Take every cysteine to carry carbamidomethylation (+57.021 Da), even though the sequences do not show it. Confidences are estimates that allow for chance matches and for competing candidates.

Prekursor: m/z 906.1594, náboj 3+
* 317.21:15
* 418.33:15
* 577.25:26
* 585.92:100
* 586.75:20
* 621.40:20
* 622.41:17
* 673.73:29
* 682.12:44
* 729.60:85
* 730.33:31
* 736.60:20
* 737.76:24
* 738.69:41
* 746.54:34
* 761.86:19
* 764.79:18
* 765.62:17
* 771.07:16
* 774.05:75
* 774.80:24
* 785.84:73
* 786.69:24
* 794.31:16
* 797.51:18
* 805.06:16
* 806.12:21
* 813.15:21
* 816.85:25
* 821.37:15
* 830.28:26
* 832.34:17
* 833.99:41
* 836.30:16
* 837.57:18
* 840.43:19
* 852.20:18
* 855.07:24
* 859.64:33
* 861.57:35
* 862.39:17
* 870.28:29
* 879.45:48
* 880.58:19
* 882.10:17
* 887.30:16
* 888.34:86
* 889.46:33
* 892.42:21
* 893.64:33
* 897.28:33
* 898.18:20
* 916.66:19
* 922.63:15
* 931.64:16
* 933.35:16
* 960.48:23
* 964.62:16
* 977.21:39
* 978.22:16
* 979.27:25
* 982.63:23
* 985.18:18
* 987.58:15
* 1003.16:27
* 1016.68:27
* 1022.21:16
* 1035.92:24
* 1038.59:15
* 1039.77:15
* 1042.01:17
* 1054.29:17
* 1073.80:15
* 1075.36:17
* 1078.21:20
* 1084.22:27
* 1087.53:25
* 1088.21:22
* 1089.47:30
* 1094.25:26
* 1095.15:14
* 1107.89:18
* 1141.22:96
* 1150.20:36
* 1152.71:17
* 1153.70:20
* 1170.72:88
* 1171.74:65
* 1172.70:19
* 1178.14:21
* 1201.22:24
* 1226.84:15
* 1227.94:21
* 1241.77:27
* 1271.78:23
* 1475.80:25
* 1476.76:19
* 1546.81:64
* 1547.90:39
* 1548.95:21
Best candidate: N(+0.98)KITKLQNLDALTNLTVLSMQSNR
P(correct): 60%
Next best: NKITKLQN(+0.98)LDALTNLTVLSMQSNR (15%); NKITKLQNLDALTNLTVLSMQSN(+0.98)R (5%)
The fragments leave the site open.
Assignments for the first candidate:
y7²⁺	418.33
y12²⁺	682.12
b20³⁺ or y13²⁺	738.69
y16²⁺	888.34
b10-NH3	1152.71
b23²⁺	1271.78

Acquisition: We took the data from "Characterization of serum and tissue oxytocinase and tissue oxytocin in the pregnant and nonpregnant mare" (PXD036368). Sample origin: Equus caballus. The digest was prepared with trypsin. What were the spectra measured on? Orbitrap Fusion. The fragment scans are low resolution (about ±0.5 m/z).